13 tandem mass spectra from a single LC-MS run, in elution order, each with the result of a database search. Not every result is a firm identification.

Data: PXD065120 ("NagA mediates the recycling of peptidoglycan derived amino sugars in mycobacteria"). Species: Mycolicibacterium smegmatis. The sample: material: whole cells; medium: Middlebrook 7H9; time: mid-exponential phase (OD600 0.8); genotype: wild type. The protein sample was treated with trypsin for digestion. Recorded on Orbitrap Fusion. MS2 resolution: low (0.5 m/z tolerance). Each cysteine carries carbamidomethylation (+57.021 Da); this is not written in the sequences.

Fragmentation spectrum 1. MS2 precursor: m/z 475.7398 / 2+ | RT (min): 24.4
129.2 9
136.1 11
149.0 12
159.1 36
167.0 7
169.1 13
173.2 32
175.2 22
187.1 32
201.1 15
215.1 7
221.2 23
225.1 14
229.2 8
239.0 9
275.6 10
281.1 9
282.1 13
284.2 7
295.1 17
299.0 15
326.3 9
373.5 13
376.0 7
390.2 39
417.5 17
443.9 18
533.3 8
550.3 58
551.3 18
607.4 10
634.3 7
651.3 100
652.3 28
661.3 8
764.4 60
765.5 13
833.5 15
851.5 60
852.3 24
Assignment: VSLTCGSAR
Probability: 99%
Monoisotopic mass: 949.4651 Da
Precursor mass error: -0.1 ppm
Matched intensity: 69%
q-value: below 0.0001
Labelled peaks: 159.1 (a_2+), 169.1 (b_2-H2O+), 175.2 (y_1+), 187.1 (b_2+), 229.2 (y_2-NH3+), 275.6 (y_5++), 282.1 (b_3-H2O+), 326.3 (y_6++), 390.2 (y_4+), 533.3 (a_5+ or y_5-NH3+), 550.3 (y_5+), 551.3 (y_5+ 13C), 634.3 (y_6-NH3+), 651.3 (y_6+), 652.3 (y_6+ 13C), 764.4 (y_7+), 765.5 (y_7+ 13C), 833.5 (y_8-H2O+), 851.5 (y_8+), 852.3 (y_8+ 13C)

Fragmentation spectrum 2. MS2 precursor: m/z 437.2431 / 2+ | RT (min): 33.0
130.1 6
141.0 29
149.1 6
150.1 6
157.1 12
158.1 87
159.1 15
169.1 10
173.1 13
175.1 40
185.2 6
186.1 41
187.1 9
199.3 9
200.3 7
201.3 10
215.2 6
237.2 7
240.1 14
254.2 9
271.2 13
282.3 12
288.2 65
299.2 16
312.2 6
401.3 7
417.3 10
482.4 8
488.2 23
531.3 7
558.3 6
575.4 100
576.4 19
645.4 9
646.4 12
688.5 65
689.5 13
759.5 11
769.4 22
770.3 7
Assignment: NALSAELR
Probability: 99%
Monoisotopic mass: 872.4716 Da
Precursor mass error: +0.1 ppm
Matched intensity: 70%
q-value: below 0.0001
Labelled peaks: 157.1 (y_1-H2O+), 158.1 (a_2+), 169.1 (b_2-NH3+), 175.1 (y_1+), 186.1 (b_2+), 271.2 (a_3+ or y_2-NH3+), 282.3 (b_3-NH3+), 288.2 (y_2+), 299.2 (b_3+), 417.3 (y_3+), 488.2 (y_4+), 575.4 (y_5+), 576.4 (y_5+ 13C), 688.5 (y_6+), 689.5 (y_6+ 13C), 759.5 (y_7+)

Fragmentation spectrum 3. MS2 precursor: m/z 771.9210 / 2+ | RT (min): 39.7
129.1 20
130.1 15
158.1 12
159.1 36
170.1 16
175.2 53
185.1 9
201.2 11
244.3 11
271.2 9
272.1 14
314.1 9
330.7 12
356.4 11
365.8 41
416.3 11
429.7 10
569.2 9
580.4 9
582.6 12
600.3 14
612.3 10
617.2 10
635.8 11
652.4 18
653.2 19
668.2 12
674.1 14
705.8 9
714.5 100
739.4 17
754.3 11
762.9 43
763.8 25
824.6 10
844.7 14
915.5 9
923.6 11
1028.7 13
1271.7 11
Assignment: DRSGVLAAAGTVNGVR
Probability: 99%
Monoisotopic mass: 1541.8274 Da
Precursor mass error: +0.0 ppm
Matched intensity: 45%
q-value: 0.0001
Labelled peaks: 158.1 (y_1-NH3+), 175.2 (y_1+), 244.3 (a_2+), 272.1 (b_2+), 416.3 (b_4+), 600.3 (a_6+), 714.5 (y_15++), 762.9 (p-H2O++), 824.6 (b_9-NH3+), 844.7 (y_9+), 915.5 (y_10+), 1028.7 (y_11+), 1271.7 (y_14+)

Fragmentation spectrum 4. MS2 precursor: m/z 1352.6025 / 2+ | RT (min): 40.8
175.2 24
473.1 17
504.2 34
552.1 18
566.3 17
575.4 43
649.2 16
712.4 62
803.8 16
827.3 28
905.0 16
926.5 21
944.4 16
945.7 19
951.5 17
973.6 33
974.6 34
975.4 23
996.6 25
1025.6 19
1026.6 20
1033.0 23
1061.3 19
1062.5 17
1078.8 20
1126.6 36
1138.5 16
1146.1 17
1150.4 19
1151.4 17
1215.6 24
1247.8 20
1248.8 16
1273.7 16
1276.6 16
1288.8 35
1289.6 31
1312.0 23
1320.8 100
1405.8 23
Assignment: AYDAQTM[+15.9949]HQM[+15.9949]GAVNEVVDHADLEK
Probability: 90%
Monoisotopic mass: 2703.1905 Da
Precursor mass error: -0.0 ppm
Matched intensity: 26%
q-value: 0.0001
Labelled peaks: 504.2 (y_4+), 575.4 (y_5+), 712.4 (y_6+), 827.3 (y_7+), 926.5 (y_8+), 945.7 (y_17-H2O++), 1025.6 (y_9+), 1062.5 (b_9+), 1078.8 (y_19++)

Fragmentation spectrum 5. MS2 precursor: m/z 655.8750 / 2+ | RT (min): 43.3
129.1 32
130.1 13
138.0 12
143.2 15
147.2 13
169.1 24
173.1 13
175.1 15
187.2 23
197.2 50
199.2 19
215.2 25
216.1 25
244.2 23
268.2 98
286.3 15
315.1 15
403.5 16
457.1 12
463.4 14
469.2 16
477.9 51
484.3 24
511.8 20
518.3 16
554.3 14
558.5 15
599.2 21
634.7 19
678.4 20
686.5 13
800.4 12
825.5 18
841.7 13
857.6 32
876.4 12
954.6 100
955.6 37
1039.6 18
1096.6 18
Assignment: LTAAPGNGAALGGLK
Probability: 99%
Monoisotopic mass: 1309.7354 Da
Precursor mass error: +0.0 ppm
Matched intensity: 56%
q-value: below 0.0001
Labelled peaks: 129.1 (y_1-H2O+), 147.2 (y_1+), 187.2 (a_2+), 197.2 (b_2-H2O+), 215.2 (b_2+), 268.2 (b_3-H2O+), 286.3 (b_3+), 477.9 (y_11++), 558.5 (y_6+), 686.5 (y_8+), 800.4 (y_9+), 857.6 (y_10+), 954.6 (y_11+), 955.6 (y_11+ 13C), 1096.6 (y_13+)

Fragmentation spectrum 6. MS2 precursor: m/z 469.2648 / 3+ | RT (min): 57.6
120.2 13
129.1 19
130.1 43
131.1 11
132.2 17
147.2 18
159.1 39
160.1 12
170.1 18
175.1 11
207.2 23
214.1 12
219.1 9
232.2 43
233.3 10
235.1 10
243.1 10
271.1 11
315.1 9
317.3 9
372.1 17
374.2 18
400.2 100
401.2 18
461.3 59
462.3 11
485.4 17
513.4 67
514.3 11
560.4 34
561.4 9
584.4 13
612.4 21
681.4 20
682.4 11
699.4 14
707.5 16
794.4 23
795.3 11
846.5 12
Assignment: RNEIVSFVSGGLK
Probability: 99%
Monoisotopic mass: 1404.7725 Da
Precursor mass error: +0.0 ppm
Matched intensity: 74%
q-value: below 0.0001
Labelled peaks: 120.2 (F immonium), 129.1 (a_1+ or y_1-H2O+), 130.1 (y_1-NH3+), 147.2 (y_1+), 159.1 (y_3++), 243.1 (a_2+), 271.1 (b_2+), 317.3 (y_3+), 374.2 (y_4+), 400.2 (b_3+), 401.2 (b_3+ 13C), 461.3 (y_5+), 462.3 (y_5+ 13C), 513.4 (b_4+), 514.3 (b_4+ 13C), 560.4 (y_6+), 561.4 (y_6+ 13C), 584.4 (a_5+), 612.4 (b_5+), 681.4 (b_6-H2O+), 682.4 (b_6-H2O+ 13C), 699.4 (b_6+), 707.5 (y_7+), 794.4 (y_8+), 795.3 (y_8+ 13C), 846.5 (b_7+)

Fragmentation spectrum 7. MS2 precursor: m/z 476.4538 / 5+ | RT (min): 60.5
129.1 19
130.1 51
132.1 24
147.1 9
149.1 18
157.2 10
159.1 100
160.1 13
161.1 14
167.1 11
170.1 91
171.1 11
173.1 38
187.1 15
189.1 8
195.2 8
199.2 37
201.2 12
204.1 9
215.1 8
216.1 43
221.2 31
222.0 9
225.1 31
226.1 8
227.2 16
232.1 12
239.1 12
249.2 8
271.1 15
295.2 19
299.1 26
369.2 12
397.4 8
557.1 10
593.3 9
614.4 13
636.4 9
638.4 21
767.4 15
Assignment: LLGMSLDAGGHLTHGFRPNISGK
Probability: 60%
Labelled peaks: 129.1 (y_1-H2O+), 147.1 (y_1+), 187.1 (y_2-NH3+), 199.2 (a_2+), 204.1 (y_2+), 227.2 (b_2+), 557.1 (y_10++)

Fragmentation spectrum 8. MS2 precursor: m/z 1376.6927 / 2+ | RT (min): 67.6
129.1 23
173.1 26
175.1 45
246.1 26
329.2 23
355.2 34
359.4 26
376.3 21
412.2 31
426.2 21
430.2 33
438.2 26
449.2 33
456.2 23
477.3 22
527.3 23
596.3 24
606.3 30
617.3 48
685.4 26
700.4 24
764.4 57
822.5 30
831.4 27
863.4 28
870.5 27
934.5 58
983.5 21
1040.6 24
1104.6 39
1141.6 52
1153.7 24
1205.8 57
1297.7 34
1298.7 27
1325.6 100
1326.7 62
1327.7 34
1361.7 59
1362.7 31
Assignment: TASSTPSSTTGTAQIGVTGLAVM[+15.9949]GSNIAR
Probability: 90%
Monoisotopic mass: 2751.3709 Da
Precursor mass error: -0.0 ppm
Matched intensity: 44%
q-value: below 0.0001
Labelled peaks: 173.1 (b_2+), 175.1 (y_1+), 246.1 (y_2+), 329.2 (b_4-H2O+), 359.4 (y_3+), 430.2 (b_5-H2O+), 456.2 (y_4-NH3+), 527.3 (b_6-H2O+), 617.3 (y_6+), 764.4 (y_7+), 863.4 (y_8+), 934.5 (y_9+), 1104.6 (y_11+), 1205.8 (y_12+), 1361.7 (y_14+), 1362.7 (y_14+ 13C)

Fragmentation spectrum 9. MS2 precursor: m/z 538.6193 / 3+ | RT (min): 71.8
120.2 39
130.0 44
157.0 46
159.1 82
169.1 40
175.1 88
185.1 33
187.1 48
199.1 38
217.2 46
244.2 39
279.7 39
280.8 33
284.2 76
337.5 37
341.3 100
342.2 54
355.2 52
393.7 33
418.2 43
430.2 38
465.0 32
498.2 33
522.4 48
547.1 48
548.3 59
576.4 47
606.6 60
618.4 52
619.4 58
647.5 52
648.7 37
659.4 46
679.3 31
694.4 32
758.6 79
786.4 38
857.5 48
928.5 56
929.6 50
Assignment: VSESPWAVVHFTVR
Probability: 99%
Monoisotopic mass: 1612.8362 Da
Precursor mass error: -0.1 ppm
Matched intensity: 28%
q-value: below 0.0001
Labelled peaks: 120.2 (F immonium), 159.1 (W immonium), 175.1 (y_1+), 187.1 (b_2+), 465.0 (y_8++), 522.4 (y_4+), 606.6 (y_10++), 659.4 (y_5+), 857.5 (y_7+), 928.5 (y_8+)

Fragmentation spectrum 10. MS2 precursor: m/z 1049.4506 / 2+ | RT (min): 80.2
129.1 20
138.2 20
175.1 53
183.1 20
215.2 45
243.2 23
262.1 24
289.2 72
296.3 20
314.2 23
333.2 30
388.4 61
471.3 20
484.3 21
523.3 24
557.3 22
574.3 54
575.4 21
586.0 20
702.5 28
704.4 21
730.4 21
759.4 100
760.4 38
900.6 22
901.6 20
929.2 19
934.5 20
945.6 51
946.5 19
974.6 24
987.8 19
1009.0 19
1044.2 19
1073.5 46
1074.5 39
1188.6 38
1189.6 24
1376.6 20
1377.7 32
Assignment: EIAM[+15.9949]NM[+15.9949]GMDGAWGQWVNR
Probability: 95%
Monoisotopic mass: 2096.8867 Da
Precursor mass error: -0.0 ppm
Matched intensity: 66%
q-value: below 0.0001
Labelled peaks: 175.1 (y_1+), 215.2 (a_2+), 243.2 (b_2+), 289.2 (y_2+), 296.3 (b_3-H2O+), 314.2 (b_3+), 388.4 (y_3+), 557.3 (b_5-H2O+ or y_4-NH3+), 574.3 (y_4+), 586.0 (y_10-H2O++), 702.5 (y_5+), 704.4 (b_6-H2O+), 759.4 (y_6+), 760.4 (y_6+ 13C), 945.6 (y_7+), 946.5 (y_7+ 13C), 1073.5 (y_9+), 1074.5 (y_9+ 13C), 1188.6 (y_10+), 1189.6 (y_10+ 13C), 1376.6 (y_12+)

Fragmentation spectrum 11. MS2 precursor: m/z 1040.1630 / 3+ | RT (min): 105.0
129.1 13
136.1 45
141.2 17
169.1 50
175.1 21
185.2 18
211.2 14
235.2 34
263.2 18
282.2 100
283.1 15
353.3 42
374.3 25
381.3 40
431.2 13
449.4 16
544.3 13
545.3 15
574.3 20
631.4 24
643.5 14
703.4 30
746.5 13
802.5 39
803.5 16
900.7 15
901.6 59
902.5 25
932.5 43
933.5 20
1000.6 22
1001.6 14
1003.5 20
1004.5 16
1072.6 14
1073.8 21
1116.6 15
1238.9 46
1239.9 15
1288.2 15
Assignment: AGDATMTAGNSTPLTDGASVALLAGEDWAQAR
Probability: 90%
Monoisotopic mass: 3117.4673 Da
Precursor mass error: -0.0 ppm
Matched intensity: 21%
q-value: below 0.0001
Labelled peaks: 129.1 (b_2+), 175.1 (y_1+), 374.3 (y_3+), 631.4 (y_5+), 746.5 (y_6+), 932.5 (y_8+), 933.5 (y_8+ 13C), 1003.5 (y_9+), 1004.5 (y_9+ 13C), 1116.6 (y_10+)

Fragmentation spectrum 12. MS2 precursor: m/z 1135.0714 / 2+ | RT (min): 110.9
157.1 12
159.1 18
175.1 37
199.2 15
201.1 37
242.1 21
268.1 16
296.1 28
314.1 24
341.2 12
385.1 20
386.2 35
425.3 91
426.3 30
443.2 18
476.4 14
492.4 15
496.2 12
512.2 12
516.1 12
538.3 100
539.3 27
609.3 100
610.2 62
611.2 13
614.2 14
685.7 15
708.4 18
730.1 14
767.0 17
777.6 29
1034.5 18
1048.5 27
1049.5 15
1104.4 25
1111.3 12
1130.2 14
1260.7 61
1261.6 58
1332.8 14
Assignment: [-17.0265]-QLAELAVETAPDGVDLQVFDR
Probability: 90%
Monoisotopic mass: 2268.1274 Da
Precursor mass error: +0.4 ppm
Matched intensity: 57%
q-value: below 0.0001
Labelled peaks: 157.1 (y_1-H2O+), 175.1 (y_1+), 268.1 (a_3+), 296.1 (b_3+), 425.3 (b_4+), 426.3 (b_4+ 13C), 538.3 (b_5+), 539.3 (b_5+ 13C), 609.3 (b_6+), 708.4 (b_7+), 777.6 (y_6+), 1048.5 (y_9+), 1049.5 (y_9+ 13C), 1260.7 (y_11+), 1261.6 (y_11+ 13C)

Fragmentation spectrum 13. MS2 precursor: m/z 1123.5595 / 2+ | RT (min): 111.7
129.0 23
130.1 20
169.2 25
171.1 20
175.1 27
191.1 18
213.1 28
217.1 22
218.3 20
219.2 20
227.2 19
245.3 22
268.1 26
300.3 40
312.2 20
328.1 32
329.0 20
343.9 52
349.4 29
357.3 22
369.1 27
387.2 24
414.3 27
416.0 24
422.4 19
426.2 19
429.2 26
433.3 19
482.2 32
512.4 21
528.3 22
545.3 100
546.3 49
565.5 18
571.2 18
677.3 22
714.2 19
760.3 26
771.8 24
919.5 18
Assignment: MSDPDMIEGIIDAVTIPVMAK
Probability: 90%
Monoisotopic mass: 2245.1044 Da
Precursor mass error: +0.0 ppm
Matched intensity: 22%
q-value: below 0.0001
Labelled peaks: 191.1 (a_2+), 219.2 (b_2+), 349.4 (y_3+), 528.3 (b_5-H2O+), 545.3 (y_5+), 677.3 (b_6+), 919.5 (b_8+)